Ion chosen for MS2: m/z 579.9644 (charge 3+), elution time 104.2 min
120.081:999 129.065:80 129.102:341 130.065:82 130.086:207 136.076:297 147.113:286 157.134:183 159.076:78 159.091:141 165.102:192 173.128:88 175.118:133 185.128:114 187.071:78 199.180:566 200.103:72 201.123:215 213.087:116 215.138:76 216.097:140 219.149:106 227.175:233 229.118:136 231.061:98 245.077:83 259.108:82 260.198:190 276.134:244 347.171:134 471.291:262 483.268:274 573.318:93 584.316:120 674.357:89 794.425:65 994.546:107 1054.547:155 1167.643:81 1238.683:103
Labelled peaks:
mz,ion
129.102,y1-H2O
130.086,y1-NH3
147.113,y1
159.091,imm(W)
201.123,a2
229.118,b2
260.198,y2
471.291,y4
794.425,y6
994.546,y8
Rank 1: IDDESALSLWHPNLK 90%
Modifications: none; Molecular formula: C78H120N20O25; Calculated monoisotopic mass: 1736.8733 Da; Backbone bonds with an ion: 6 of 14; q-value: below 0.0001; Precursor neutral mass: 1736.871 Da

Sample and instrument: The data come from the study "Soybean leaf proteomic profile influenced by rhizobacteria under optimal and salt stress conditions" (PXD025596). The sample under study is from Glycine max. Sample conditions: material: leaf; setting: growth chamber, vermiculite; time: 28 days after planting. Protease for the digest: trypsin. Instrument | Q Exactive HF.